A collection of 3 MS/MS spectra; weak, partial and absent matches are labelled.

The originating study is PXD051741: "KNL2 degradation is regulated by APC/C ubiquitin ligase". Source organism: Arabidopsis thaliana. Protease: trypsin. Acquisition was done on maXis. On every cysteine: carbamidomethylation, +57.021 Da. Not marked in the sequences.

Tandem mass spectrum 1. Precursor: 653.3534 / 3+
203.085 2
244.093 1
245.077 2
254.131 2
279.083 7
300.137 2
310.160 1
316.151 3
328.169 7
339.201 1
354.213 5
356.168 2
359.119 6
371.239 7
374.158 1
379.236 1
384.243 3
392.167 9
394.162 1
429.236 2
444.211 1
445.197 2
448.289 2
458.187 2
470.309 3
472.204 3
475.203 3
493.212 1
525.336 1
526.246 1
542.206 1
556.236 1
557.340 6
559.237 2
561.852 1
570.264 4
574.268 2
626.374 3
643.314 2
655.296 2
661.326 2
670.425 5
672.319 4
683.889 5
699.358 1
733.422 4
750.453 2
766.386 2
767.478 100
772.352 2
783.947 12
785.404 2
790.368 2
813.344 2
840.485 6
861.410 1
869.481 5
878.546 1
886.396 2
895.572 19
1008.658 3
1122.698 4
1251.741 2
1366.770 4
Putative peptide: MM[+15.9949]LTVDENLKPLSVPVR
How sure: 0.55
Also possible: M[+15.9949]MLTVDENLKPLSVPVR 0.45
These differ only in where the modification sits.
From protein: 26S proteasome non-ATPase regulatory subunit 2 homolog A (RPN1A, Q9SIV2)
Position in protein: 811-827
Annotated peaks under the best match:
244.093,int(EN)
245.077,int(DE)
279.083,b2
316.151,int(TVD)
328.169,b3-CH4SO
354.213,y3-NH3
359.119,int(DEN)
371.239,y3
374.158,b3-H2O
384.243,y7++
392.167,b3
429.236,int(LTVD)
448.289,y8++
458.187,int(VDEN)
470.309,y4
472.204,int(DENL)
475.203,b4-H2O
493.212,b4
557.340,y5
561.852,y10++
574.268,b5-H2O
626.374,y11++
643.314,b6-CH4SO
670.425,y6
683.889,y12++
733.422,y13++
750.453,y7-NH3
767.478,y7
772.352,b7-CH4SO
783.947,y14++
785.404,b14-H2O++
840.485,y15++
878.546,y8-NH3
886.396,b8-CH4SO
895.572,y8
1008.658,y9
1122.698,y10
1251.741,y11
1366.770,y12

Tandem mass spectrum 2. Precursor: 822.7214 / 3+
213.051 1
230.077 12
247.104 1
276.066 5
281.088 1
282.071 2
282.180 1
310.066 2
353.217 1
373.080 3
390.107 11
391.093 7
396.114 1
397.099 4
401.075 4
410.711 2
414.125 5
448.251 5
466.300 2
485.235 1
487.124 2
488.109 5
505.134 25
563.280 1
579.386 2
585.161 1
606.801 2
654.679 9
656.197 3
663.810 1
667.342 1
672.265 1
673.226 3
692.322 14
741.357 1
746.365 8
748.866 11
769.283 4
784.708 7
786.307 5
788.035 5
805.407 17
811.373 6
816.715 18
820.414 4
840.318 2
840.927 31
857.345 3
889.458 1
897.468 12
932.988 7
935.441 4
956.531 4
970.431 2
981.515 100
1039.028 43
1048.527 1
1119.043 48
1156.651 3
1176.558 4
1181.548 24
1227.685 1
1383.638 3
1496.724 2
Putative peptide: NDCDPALALLGDYIDKEDSSVR
How sure: 0.99
Share of listed intensity explained: 84%
Bond coverage: 17 of 21
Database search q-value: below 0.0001
From protein: 26S proteasome non-ATPase regulatory subunit 2 homolog A (RPN1A, Q9SIV2)
Position in protein: 462-483
Annotated peaks:
213.051,b2-NH3
230.077,b2
276.066,int(DC)
282.180,int(PAL)
353.217,int(PALA)
373.080,b3-NH3
390.107,b3
391.093,int(DCD)
410.711,y7++
448.251,y4
466.300,int(PALAL)
487.124,b4-H2O
488.109,b4-NH3
505.134,b4
563.280,y5
579.386,int(PALALL)
585.161,b5-NH3
656.197,b6-NH3
663.810,y11++
673.226,b6
692.322,y6
746.365,y20+++
748.866,y13++
769.283,b7-NH3
784.708,y21+++
786.307,b7
805.407,y14++
816.715,precursor-H2O+++
820.414,y7
840.318,b8-NH3
840.927,y15++
857.345,b8
897.468,y16++
932.988,y17++
935.441,y8
970.431,b9
981.515,y18++
1039.028,y19++
1048.527,y9
1119.043,y20++
1176.558,y21++
1383.638,y12
1496.724,y13

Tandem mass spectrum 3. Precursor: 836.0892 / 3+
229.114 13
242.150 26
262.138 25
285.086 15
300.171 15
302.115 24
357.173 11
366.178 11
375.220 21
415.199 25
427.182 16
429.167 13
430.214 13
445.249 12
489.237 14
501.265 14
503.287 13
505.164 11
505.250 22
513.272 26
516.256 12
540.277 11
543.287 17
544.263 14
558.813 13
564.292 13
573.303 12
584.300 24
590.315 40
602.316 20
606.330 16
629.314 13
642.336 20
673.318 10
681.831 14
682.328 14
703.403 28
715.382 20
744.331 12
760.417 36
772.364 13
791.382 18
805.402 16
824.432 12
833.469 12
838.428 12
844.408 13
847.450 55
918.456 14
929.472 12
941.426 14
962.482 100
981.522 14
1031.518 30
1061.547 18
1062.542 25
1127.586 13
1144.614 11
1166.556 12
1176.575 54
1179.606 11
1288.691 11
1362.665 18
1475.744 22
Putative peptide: TSAAASLGMIQLWDVDSGLSQLDK
How sure: 0.99
Share of listed intensity explained: 57%
Bond coverage: 14 of 23
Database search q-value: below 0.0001
From protein: 26S proteasome non-ATPase regulatory subunit 2 homolog A (RPN1A, Q9SIV2)
Position in protein: 413-436
Annotated peaks:
242.150,int(IQ)
262.138,y2
300.171,int(LW)
302.115,int(WD)
375.220,y3
415.199,int(LWD)
430.214,int(GMIQ)
489.237,b6
503.287,y4
584.300,b7-H2O
590.315,y5
602.316,b7
673.318,y12-NH3++
681.831,y12++
682.328,y12++ 13C
703.403,y6
760.417,y7
772.364,b9-H2O
847.450,y8
962.482,y9
1031.518,b11
1061.547,y10
1127.586,b12-NH3
1144.614,b12
1176.575,y11
1362.665,y12
1475.744,y13